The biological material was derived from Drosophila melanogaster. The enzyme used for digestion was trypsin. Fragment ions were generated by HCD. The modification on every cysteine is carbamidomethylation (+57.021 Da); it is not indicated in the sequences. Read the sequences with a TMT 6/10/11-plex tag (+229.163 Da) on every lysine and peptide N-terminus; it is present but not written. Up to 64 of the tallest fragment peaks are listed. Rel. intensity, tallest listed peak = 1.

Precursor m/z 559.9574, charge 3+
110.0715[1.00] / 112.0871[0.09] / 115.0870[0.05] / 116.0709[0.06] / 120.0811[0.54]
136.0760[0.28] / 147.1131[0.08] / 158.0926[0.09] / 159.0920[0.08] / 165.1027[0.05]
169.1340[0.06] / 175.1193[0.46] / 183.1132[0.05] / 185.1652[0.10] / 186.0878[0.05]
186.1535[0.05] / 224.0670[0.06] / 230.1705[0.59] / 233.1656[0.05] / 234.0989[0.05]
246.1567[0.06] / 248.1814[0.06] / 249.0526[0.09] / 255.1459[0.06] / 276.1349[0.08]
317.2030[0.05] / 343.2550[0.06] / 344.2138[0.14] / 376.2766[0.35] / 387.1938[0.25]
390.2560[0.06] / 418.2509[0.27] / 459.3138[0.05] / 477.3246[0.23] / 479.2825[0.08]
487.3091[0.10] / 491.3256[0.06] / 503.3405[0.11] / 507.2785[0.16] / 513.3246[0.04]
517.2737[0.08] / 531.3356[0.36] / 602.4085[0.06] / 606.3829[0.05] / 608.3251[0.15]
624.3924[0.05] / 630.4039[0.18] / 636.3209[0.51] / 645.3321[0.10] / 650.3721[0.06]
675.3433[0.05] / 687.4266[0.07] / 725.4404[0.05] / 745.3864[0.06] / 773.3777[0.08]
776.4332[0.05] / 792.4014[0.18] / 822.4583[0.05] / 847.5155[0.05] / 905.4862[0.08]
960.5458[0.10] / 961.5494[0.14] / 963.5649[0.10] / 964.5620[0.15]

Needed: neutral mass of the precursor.
Multiplying (m/z − 1.00728) by 3 gives a neutral mass of 1676.850 Da.

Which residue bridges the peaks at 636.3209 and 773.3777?
Delta = 137.0568; match: histidine (H) (residue mass 137.0589).

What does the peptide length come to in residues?
11 amino acid residues.

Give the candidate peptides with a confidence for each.
NYEHLFQVNER 99%

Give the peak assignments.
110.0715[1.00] [H immonium] / 112.0871[0.09] [R-NH3 immonium] / 115.0870[0.05] [unassigned] / 116.0709[0.06] [unassigned] / 120.0811[0.54] [F immonium]
136.0760[0.28] [Y immonium] / 147.1131[0.08] [unassigned] / 158.0926[0.09] [y(1)-NH3] / 159.0920[0.08] [unassigned] / 165.1027[0.05] [unassigned]
169.1340[0.06] [unassigned] / 175.1193[0.46] [y(1)] / 183.1132[0.05] [unassigned] / 185.1652[0.10] [unassigned] / 186.0878[0.05] [unassigned]
186.1535[0.05] [unassigned] / 224.0670[0.06] [unassigned] / 230.1705[0.59] [cleaved tag] / 233.1656[0.05] [unassigned] / 234.0989[0.05] [unassigned]
246.1567[0.06] [unassigned] / 248.1814[0.06] [unassigned] / 249.0526[0.09] [unassigned] / 255.1459[0.06] [unassigned] / 276.1349[0.08] [int FQ]
317.2030[0.05] [unassigned] / 343.2550[0.06] [unassigned] / 344.2138[0.14] [b(1)] / 376.2766[0.35] [unassigned] / 387.1938[0.25] [b(4)²⁺]
390.2560[0.06] [unassigned] / 418.2509[0.27] [unassigned] / 459.3138[0.05] [unassigned] / 477.3246[0.23] [unassigned] / 479.2825[0.08] [a(2)]
487.3091[0.10] [unassigned] / 491.3256[0.06] [unassigned] / 503.3405[0.11] [unassigned] / 507.2785[0.16] [b(2)] / 513.3246[0.04] [unassigned]
517.2737[0.08] [y(4)] / 531.3356[0.36] [unassigned] / 602.4085[0.06] [unassigned] / 606.3829[0.05] [unassigned] / 608.3251[0.15] [a(3)]
624.3924[0.05] [unassigned] / 630.4039[0.18] [unassigned] / 636.3209[0.51] [b(3)] / 645.3321[0.10] [y(5)] / 650.3721[0.06] [unassigned]
675.3433[0.05] [unassigned] / 687.4266[0.07] [unassigned] / 725.4404[0.05] [unassigned] / 745.3864[0.06] [a(4)] / 773.3777[0.08] [b(4)]
776.4332[0.05] [unassigned] / 792.4014[0.18] [y(6)] / 822.4583[0.05] [unassigned] / 847.5155[0.05] [unassigned] / 905.4862[0.08] [y(7)]
960.5458[0.10] [unassigned] / 961.5494[0.14] [unassigned] / 963.5649[0.10] [unassigned] / 964.5620[0.15] [unassigned]

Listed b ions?
b1, b2, b3 and b4.

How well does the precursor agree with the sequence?
By calculation the m/z is 559.9564, which means an error of +1.8 ppm.

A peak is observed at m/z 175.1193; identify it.
The ion observed at m/z 175.1193 is y(1). It represents the last residue (R), charge 1+.